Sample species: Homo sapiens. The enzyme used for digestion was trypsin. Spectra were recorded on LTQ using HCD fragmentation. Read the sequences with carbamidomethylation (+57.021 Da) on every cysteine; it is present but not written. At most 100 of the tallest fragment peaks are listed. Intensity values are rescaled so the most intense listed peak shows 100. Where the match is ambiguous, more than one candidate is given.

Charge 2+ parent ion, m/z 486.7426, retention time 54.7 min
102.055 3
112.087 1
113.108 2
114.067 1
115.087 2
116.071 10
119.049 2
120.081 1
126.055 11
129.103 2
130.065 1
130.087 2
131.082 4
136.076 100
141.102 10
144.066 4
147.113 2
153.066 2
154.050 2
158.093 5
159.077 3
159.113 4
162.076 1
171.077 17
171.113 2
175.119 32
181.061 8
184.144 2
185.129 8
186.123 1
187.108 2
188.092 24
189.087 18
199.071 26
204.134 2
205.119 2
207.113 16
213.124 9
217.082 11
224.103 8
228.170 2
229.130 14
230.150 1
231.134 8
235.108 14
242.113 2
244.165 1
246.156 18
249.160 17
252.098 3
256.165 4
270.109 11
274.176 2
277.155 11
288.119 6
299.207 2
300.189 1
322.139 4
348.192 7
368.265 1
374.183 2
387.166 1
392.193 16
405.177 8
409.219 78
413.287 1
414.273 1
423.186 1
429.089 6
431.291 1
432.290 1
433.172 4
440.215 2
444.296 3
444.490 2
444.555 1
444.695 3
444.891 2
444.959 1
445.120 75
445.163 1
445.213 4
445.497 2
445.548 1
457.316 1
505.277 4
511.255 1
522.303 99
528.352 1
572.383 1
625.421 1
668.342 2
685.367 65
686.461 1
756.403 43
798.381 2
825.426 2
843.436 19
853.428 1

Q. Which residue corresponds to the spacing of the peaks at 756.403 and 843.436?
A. The interval measures 87.033 and matches serine (S), residue mass 87.032.

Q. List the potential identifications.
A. ESAYLYAR
Estimated probability: 99%

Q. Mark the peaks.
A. 102.055 (a1), 112.087 (imm. R-NH3), 131.082 (int(SA-CO)), 136.076 (imm. Y), 158.093 (y1-NH3), 159.077 (int(SA)), 175.119 (y1), 189.087 (a2), 199.071 (b2-H2O), 207.113 (int(AY-CO)), 217.082 (b2), 229.130 (y2-NH3), 235.108 (int(AY)), 246.156 (y2), 249.160 (int(YL-CO)), 270.109 (b3-H2O), 277.155 (int(YL)), 288.119 (b3), 322.139 (int(SAY)), 348.192 (int(AYL)), 392.193 (y3-NH3), 409.219 (y3), 433.172 (b4-H2O), 440.215 (int(YLY)), 505.277 (y4-NH3), 511.255 (int(AYLY)), 522.303 (y4), 668.342 (y5-NH3), 685.367 (y5), 756.403 (y6), 825.426 (y7-H2O), 843.436 (y7)